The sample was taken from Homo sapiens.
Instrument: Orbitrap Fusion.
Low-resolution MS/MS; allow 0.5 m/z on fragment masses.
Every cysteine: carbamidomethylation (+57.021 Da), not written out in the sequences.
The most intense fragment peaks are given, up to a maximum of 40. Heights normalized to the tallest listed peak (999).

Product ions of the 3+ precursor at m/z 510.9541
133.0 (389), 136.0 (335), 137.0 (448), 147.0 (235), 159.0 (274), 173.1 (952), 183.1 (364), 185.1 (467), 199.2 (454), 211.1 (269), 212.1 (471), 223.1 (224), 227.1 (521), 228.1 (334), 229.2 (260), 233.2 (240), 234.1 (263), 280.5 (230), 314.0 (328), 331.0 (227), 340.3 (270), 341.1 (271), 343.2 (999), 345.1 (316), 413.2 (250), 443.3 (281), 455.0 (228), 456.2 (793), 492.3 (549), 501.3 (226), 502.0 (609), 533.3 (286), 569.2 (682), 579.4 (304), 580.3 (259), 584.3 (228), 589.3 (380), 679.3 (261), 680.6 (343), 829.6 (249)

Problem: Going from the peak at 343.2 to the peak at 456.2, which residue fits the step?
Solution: Between the peaks lies a gap of 113.0, matching leucine or isoleucine (L/I), for which the residue mass is 113.1.

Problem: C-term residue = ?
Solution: Lysine, written K.

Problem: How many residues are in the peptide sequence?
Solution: 13 amino acid residues.

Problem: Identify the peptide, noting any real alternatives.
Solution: TDQFPLFLIIMGK(+8)
Confidence: near certain

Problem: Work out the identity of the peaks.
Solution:
m/z 212.1: y2 +GK(+8)
m/z 343.2: y3 +M
m/z 456.2: y4 +I
m/z 829.6: y7 +FLI
m/z 345.1: b3 +TDQ
m/z 492.3: b4 +F
m/z 589.3: b5 +P
m/z 137.0: y1-H2O

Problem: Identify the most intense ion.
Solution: The peak at m/z 343.2 is assigned to y3, which represents the last 3 residues (MGK), charge 1+.

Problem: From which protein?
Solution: FAS-associated factor 1 (FAF1, Q9UNN5), residues 445 to 457.

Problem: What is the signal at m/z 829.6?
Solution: Ion y7 is the peak at m/z 829.6: the last 7 residues (FLIIMGK), charge 1+.